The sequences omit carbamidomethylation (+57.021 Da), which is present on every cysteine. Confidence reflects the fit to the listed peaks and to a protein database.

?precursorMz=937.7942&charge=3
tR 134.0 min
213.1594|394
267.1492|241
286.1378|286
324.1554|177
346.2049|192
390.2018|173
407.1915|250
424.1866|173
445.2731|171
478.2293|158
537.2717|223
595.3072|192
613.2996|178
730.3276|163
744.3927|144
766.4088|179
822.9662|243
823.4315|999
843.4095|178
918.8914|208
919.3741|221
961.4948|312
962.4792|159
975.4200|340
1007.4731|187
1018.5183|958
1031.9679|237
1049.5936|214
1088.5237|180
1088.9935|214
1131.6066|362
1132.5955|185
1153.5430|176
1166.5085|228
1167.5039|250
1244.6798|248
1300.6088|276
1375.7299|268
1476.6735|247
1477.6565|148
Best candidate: VIFFELILDNMGEEAQEQEDWKK
Estimated confidence: 90%
Chemical formula: C127H191N29O41S
Cleavages seen: 6 of 22
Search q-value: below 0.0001
Precursor neutral mass: 2810.361 Da
Annotation:
213.1594|394 [b2+]
267.1492|241 [unassigned]
286.1378|286 [unassigned]
324.1554|177 [unassigned]
346.2049|192 [unassigned]
390.2018|173 [unassigned]
407.1915|250 [unassigned]
424.1866|173 [unassigned]
445.2731|171 [unassigned]
478.2293|158 [unassigned]
537.2717|223 [unassigned]
595.3072|192 [unassigned]
613.2996|178 [unassigned]
730.3276|163 [y12-NH3++]
744.3927|144 [unassigned]
766.4088|179 [unassigned]
822.9662|243 [unassigned]
823.4315|999 [unassigned]
843.4095|178 [unassigned]
918.8914|208 [y15++]
919.3741|221 [unassigned]
961.4948|312 [unassigned]
962.4792|159 [unassigned]
975.4200|340 [y16++]
1007.4731|187 [unassigned]
1018.5183|958 [unassigned]
1031.9679|237 [y17++]
1049.5936|214 [unassigned]
1088.5237|180 [y18++]
1088.9935|214 [unassigned]
1131.6066|362 [unassigned]
1132.5955|185 [unassigned]
1153.5430|176 [unassigned]
1166.5085|228 [unassigned]
1167.5039|250 [unassigned]
1244.6798|248 [unassigned]
1300.6088|276 [unassigned]
1375.7299|268 [unassigned]
1476.6735|247 [y12+]
1477.6565|148 [unassigned]
Likely co-fragmented peptide: DGILSDEIYCPPETAVLLGSYAVQAK, charge 3, m/z 937.13; its peaks: 286.14 b3+, 766.41 y7+, 823.43 y8+, 843.41 b8+, 1049.59 y10+, 1166.51 b10+

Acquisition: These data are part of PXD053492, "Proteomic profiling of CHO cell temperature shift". Sample source (organism): Cricetulus griseus. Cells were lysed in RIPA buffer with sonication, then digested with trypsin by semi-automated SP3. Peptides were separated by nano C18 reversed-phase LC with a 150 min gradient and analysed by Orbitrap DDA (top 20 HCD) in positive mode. Recorded for this sample: strain: CHO-K1 (monoclonal antibody producing); material: cells; medium: SFM-II; treatment: temperature shift to 31 °C. Digestion was done with trypsin. Mass spectrometer Orbitrap Eclipse, fragmentation HCD.